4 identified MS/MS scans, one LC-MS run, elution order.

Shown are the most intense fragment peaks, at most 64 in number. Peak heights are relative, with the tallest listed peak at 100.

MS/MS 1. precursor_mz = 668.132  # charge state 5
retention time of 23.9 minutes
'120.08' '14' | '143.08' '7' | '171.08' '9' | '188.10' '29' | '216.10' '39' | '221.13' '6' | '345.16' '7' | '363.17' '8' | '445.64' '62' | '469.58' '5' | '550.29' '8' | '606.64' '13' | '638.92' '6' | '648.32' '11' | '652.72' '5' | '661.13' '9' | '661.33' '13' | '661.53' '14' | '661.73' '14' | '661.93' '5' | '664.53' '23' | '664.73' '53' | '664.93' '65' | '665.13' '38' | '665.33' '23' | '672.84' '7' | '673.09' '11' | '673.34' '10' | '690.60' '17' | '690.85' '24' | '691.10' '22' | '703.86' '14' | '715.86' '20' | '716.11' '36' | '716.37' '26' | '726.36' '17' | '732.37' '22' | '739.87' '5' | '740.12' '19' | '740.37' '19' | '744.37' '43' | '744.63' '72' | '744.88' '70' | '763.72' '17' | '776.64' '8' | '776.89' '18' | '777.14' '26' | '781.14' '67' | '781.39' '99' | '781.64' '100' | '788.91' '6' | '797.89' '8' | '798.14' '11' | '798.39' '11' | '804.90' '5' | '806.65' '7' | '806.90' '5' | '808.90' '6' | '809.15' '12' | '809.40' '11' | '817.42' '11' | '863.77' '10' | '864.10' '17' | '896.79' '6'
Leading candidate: NTFNTAVYHPHGLNHGLGPGPGGNHGAPHRPR
Confidence: probable, 90%
Ions assigned: 703.86 (y14++), 469.58 (y14+++), 732.37 (y15++), 788.91 (y16++), 817.42 (y17++), 763.72 (y23+++), 809.40 (y24+++), 863.77 (y25+++), 896.79 (y26+++), 216.10 (b2), 363.17 (b3), 345.16 (b3-H2O), 188.10 (a2), 664.53 (precursor-H2O^5), 664.73 (precursor-NH3^5), 120.08 (imm. F), 664.93 (precursor-NH3^5 M+1), 665.13 (precursor-NH3^5 M+2), 665.33 (precursor-NH3^5 M+3), 864.10 (y25+++ M+1)

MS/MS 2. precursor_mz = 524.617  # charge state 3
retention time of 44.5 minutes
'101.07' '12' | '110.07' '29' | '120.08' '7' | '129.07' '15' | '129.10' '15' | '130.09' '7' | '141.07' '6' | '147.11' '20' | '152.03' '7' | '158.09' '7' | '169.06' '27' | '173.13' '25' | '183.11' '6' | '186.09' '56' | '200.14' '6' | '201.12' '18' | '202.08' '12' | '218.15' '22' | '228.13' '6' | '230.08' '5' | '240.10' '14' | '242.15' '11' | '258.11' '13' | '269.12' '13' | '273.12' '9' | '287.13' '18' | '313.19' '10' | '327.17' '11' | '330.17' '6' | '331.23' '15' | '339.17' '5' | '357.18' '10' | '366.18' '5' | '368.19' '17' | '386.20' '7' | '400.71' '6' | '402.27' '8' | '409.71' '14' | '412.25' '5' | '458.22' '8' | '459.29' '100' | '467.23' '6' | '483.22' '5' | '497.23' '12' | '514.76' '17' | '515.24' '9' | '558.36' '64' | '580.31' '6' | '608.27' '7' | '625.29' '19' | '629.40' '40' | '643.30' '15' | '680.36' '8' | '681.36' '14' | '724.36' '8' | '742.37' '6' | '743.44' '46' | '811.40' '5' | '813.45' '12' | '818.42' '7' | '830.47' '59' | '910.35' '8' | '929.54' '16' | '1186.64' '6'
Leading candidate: GQTVEQVSNAVGALAK
Confidence: confident, 99%
Ions assigned: 147.11 (y1), 218.15 (y2), 331.23 (y3), 402.27 (y4), 459.29 (y5), 558.36 (y6), 629.40 (y7), 743.44 (y8), 830.47 (y9), 929.54 (y10), 1186.64 (y12), 186.09 (b2), 287.13 (b3), 386.20 (b4), 515.24 (b5), 643.30 (b6), 742.37 (b7), 129.10 (y1-H2O), 130.09 (y1-NH3), 200.14 (y2-H2O), 201.12 (y2-NH3), 813.45 (y9-NH3), 169.06 (b2-NH3), 269.12 (b3-H2O), 368.19 (b4-H2O), 497.23 (b5-H2O), 625.29 (b6-H2O), 724.36 (b7-H2O), 811.40 (b8-H2O), 158.09 (a2), 129.07 (GA internal), 202.08 (SN internal), 228.13 (QV internal), 240.10 (EQ-H2O internal), 242.15 (GAL internal), 258.11 (EQ internal), 273.12 (SNA internal), 313.19 (GALA internal), 330.17 (TVE internal), 339.17 (VEQ-H2O internal), 357.18 (VEQ internal), 458.22 (QTVE internal), 101.07 (imm. Q)

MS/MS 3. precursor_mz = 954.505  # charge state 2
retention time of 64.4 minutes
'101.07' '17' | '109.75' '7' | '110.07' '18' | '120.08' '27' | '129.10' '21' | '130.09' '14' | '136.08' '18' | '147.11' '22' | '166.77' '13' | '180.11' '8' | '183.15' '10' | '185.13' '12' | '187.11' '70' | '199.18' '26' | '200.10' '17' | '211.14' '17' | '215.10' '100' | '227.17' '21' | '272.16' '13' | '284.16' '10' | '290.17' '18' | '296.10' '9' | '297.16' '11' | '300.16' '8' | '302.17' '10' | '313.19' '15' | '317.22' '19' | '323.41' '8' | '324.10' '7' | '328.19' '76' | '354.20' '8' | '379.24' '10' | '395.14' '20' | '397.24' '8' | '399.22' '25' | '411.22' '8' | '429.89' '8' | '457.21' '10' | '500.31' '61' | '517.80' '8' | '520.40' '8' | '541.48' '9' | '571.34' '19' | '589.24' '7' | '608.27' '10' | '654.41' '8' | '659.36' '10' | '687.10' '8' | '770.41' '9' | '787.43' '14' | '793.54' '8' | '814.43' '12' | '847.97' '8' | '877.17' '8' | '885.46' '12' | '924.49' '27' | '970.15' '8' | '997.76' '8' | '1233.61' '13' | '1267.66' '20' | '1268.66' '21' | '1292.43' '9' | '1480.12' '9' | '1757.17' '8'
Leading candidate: DVLAQ[+0.9840]ITELHQNLDGLK
Confidence: confident, 98%
Ions assigned: 147.11 (y1), 317.22 (y3), 659.36 (y6), 787.43 (y7), 924.49 (y8), 1267.66 (y11), 215.10 (b2), 328.19 (b3), 399.22 (b4), 129.10 (y1-H2O), 130.09 (y1-NH3), 770.41 (y7-NH3), 187.11 (a2), 101.07 (imm. Q), 110.07 (imm. H), 1268.66 (y11 M+1)

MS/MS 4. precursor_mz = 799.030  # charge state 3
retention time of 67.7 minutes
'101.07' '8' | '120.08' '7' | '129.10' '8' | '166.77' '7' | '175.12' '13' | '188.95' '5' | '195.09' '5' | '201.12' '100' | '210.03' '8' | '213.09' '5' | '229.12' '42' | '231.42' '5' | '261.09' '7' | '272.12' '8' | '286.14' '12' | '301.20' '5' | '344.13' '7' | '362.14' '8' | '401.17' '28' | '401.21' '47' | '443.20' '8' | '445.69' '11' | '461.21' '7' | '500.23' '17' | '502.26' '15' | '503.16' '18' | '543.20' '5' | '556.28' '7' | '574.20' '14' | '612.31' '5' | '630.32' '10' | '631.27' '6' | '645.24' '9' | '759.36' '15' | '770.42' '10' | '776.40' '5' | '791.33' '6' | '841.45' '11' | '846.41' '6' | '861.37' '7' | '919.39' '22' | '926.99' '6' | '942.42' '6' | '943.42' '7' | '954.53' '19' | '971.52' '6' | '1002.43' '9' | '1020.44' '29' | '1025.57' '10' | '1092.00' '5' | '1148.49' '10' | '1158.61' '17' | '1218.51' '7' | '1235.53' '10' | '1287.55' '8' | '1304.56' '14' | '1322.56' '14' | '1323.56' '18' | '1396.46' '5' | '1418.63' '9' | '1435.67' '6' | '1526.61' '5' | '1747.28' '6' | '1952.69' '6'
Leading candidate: DLGDVMETVLSSQTC[+57.0215]EQTPER
Confidence: confident, 99%
Ions assigned: 175.12 (y1), 401.21 (y3), 502.26 (y4), 630.32 (y5), 759.36 (y6), 919.39 (y7), 1020.44 (y8), 1148.49 (y9), 1235.53 (y10), 1322.56 (y11), 229.12 (b2), 286.14 (b3), 401.17 (b4), 500.23 (b5), 631.27 (b6), 861.37 (b8), 612.31 (y5-H2O), 1002.43 (y8-H2O), 1218.51 (y10-NH3), 1304.56 (y11-H2O), 1418.63 (y12-NH3), 942.42 (b9-H2O), 201.12 (a2), 261.09 (ME internal), 272.12 (GDV internal), 344.13 (MET-H2O internal), 362.14 (MET internal), 461.21 (VMET internal), 101.07 (imm. Q), 1323.56 (y11 M+1)

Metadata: The sample under study is from Homo sapiens. Sample details: clinical group: histologically normal; time: adult; material: esophagus; extract: SDS-PAGE gel protein fractionation; method: gel fractionation, LTQ Orbitrap Velos; fraction: 24. Proteins were subjected to digestion with trypsin. Fragmentation was carried out by HCD.